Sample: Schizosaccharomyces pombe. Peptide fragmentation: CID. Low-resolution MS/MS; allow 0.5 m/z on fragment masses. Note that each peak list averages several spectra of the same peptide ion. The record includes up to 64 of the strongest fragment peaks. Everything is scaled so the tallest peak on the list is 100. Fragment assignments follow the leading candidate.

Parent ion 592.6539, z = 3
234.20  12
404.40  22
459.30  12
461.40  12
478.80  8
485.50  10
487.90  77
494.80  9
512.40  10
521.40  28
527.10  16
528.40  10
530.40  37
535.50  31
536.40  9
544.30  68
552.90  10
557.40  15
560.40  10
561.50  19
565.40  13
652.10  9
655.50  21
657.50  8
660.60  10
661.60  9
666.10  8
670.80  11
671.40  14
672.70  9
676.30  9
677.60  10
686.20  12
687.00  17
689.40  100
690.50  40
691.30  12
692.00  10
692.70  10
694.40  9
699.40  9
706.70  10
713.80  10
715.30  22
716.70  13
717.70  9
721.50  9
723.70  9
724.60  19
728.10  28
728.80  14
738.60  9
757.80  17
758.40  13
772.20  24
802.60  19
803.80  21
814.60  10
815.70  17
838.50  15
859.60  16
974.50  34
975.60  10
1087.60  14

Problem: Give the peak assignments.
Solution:
m/z 689.40: y6
m/z 487.90: y9++ or b9++
m/z 544.30: b10++
m/z 690.50: y6 isotope
m/z 974.50: b9 or y9
m/z 535.50: b10-H2O++
m/z 772.20: b14++
m/z 404.40: y4
m/z 803.80: y14++
m/z 655.50: b6
m/z 561.50: y10++
m/z 802.60: y7 or b7
m/z 687.00: b12++
m/z 815.70: b15++
m/z 859.60: y8
m/z 1087.60: b10
m/z 459.30: b8++
m/z 234.20: y2

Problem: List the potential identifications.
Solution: AVRSIQM[Oxidation]DGLVWGLSK
How sure: 99%

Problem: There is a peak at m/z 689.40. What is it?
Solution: m/z 689.40 corresponds to y6, i.e. the last 6 residues (VWGLSK), charge 1+.

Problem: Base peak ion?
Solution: m/z 689.40 is y6: the last 6 residues (VWGLSK), charge 1+.

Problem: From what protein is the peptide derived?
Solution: Elongation factor 1-beta (tef5, O74173), residues 150 to 165.

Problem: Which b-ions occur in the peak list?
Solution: b6, b8, b10, b12, b14 and b15.